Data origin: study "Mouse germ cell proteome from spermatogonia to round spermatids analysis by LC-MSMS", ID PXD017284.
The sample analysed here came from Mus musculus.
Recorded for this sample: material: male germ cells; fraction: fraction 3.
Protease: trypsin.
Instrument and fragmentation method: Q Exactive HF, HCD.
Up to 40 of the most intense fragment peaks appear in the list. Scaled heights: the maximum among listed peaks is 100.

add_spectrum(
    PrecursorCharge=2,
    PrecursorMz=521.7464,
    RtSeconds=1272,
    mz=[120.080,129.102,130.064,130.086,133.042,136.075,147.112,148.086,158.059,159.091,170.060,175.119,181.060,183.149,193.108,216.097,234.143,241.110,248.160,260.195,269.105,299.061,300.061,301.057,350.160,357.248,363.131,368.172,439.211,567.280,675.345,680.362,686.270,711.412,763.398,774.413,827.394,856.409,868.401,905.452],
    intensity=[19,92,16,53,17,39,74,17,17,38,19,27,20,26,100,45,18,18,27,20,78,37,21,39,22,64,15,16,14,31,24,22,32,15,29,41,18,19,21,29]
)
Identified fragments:
147.112  y1 +K
248.160  y2 +T
567.280  y5 +STM
680.362  y6 +L
827.394  y7 +M(+15.99)
216.097  b2 +SQ
363.131  b3 +M(+15.99)
129.102  y1-18
130.086  y1-17
763.398  y7-64
Candidate: SQM(+15.99)LSTMTK (near certain)
Elemental formula: C41H75N11O16S2 | Monoisotopic mass: 1041.4835 Da | Precursor error: -5.0 ppm | Intensity explained: 32% | Cleavages seen: 5 of 8 | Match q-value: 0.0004 | Source protein: U3 small nucleolar RNA-associated protein 25 homolog (Utp25, Q8BTT6) | Location: 10-18 | Order taken from the database: S1-Q2, S5-M7